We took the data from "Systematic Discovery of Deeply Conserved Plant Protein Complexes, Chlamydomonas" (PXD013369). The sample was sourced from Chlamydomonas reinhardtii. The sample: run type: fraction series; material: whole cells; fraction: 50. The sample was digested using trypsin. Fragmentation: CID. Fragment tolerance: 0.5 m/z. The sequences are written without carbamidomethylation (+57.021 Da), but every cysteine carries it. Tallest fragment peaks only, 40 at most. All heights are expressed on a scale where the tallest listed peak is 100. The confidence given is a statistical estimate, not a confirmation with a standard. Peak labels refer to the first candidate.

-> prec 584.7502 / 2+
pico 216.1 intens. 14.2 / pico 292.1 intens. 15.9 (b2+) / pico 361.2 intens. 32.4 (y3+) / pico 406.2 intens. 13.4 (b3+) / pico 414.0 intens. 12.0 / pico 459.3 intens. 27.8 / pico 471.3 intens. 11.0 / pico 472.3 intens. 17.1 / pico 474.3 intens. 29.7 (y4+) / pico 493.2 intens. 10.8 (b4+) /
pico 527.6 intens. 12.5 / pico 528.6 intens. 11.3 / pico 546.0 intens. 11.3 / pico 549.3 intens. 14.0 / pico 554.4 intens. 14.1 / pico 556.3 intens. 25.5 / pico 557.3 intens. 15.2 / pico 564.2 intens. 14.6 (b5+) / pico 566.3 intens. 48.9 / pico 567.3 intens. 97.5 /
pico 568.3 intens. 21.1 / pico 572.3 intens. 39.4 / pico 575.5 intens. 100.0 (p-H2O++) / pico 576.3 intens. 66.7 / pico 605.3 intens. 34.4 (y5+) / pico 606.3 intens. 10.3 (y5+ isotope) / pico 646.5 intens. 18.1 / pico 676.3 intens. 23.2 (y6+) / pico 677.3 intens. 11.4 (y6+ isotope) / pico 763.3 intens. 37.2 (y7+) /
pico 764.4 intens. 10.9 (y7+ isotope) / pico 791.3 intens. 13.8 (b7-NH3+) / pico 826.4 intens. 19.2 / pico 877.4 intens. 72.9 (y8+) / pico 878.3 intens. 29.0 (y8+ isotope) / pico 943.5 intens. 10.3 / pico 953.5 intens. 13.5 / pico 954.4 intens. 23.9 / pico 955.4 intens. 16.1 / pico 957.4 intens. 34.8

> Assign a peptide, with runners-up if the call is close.
CMNSAMLGER
Certainty: 0.99

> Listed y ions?
y3, y4, y5, y6, y7 and y8.

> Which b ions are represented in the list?
b2, b3, b4 and b5.

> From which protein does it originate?
Pyruvate kinase (CHLRE_12g533550v5, A8IVR6), residues 164 to 173.

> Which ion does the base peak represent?
The signal at m/z 575.5 is annotated p-H2O++: the whole peptide after loss of water.